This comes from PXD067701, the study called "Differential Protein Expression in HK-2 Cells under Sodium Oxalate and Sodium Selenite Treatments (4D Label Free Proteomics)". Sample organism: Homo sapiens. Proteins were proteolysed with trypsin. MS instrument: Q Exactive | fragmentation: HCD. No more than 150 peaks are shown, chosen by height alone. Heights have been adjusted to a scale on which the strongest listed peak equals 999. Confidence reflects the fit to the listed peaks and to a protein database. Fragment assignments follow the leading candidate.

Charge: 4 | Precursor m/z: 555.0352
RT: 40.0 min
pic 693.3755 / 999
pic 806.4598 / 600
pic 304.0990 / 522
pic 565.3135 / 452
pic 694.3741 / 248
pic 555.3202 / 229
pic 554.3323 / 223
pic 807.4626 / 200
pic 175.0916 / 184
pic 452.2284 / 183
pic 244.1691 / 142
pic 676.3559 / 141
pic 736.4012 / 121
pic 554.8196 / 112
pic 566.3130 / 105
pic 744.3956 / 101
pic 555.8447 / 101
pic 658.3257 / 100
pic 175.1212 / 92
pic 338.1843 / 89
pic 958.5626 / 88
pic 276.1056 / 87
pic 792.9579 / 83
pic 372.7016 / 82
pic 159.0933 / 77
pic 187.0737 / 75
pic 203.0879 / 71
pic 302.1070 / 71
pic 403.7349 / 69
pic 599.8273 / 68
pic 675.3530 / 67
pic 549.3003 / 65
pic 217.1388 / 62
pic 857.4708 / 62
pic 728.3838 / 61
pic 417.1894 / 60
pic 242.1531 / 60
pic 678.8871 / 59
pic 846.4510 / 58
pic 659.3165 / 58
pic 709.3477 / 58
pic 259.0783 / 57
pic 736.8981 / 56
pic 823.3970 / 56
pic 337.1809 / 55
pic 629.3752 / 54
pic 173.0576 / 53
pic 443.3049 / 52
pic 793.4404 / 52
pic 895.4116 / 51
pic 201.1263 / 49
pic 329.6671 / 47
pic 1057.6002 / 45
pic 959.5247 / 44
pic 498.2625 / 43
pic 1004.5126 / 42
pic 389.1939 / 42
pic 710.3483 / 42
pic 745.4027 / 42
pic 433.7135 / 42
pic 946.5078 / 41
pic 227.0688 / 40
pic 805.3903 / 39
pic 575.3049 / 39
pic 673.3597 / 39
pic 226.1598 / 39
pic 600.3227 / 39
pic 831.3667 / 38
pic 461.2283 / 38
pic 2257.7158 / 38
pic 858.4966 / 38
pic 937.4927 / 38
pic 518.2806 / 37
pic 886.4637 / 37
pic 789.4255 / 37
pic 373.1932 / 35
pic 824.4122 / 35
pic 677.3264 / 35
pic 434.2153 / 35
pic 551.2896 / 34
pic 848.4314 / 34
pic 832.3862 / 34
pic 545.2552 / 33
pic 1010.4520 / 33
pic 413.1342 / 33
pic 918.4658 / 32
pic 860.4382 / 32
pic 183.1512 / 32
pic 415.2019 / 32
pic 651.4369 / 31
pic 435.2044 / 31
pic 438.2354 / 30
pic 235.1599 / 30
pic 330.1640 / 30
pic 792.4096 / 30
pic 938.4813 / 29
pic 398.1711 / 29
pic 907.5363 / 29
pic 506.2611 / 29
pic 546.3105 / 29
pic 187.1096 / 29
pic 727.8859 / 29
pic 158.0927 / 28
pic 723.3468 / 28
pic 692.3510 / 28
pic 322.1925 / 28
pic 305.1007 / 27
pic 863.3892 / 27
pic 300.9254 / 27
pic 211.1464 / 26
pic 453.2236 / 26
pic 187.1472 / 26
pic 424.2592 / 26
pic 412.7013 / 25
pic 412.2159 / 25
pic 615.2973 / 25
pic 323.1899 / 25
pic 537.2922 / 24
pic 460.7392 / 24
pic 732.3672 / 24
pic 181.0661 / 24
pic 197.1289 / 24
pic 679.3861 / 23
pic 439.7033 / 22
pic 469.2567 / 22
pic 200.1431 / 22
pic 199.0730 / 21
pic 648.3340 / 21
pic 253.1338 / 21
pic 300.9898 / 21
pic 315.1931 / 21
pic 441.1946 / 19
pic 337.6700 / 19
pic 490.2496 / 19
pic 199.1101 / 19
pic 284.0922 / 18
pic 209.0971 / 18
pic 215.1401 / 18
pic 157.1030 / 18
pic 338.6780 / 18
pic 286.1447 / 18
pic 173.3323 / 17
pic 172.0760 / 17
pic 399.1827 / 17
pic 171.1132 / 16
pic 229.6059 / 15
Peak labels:
y2 +PK: 244.1691
y4 +AK: 443.3049
y5 +W: 629.3752
y5^2: 315.1931
y6 +D: 744.3956
y6^2: 372.7016
y7 +L: 857.4708
y9 +VT: 1057.6002
y12^2 +GNK: 678.8871
y13^2 +D: 736.4012
b2 +AM: 203.0879
y13-17^2: 727.8859
a2: 175.0916
immonium W: 159.0933
y12^2 isotope: 679.3861
y13^2 isotope: 736.8981
y6 isotope: 745.4027
Peptide matches: {"AMEDGEIDGNKVTLDWAKPK": "90%"}
PTMs: none; Molecular formula: C96H153N25O33S; Theoretical neutral mass: 2216.0783 Da; Error: +15.0 ppm; Specificity: one end was not made by the enzyme; Order not shown by the fragments: A1-M2, E3-I7, G9-K11, V12-T13, A17-K18, P19-K20